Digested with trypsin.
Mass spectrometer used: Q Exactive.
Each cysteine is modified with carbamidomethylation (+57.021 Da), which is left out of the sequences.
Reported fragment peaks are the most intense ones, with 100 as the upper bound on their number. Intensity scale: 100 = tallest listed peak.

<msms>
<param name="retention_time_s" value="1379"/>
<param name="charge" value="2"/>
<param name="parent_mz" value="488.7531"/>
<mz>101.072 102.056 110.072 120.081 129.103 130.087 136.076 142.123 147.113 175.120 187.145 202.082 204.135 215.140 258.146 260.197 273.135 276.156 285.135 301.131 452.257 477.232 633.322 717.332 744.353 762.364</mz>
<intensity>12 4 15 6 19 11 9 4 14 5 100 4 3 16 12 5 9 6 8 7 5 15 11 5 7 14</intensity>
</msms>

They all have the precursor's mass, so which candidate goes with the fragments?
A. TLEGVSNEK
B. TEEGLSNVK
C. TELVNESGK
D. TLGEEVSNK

Which one? A, TLEGVSNEK.

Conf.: confident, 99%
Peak identities: 187.145 [a2], 129.103 [y1-H2O], 215.140 [b2], 477.232 [y4], 762.364 [y7], 147.113 [y1], 258.146 [y2-H2O], 633.322 [y6], 130.087 [y1-NH3], 744.353 [y7-H2O], 276.156 [y2], 102.056 [immonium E], 202.082 [int(SN)]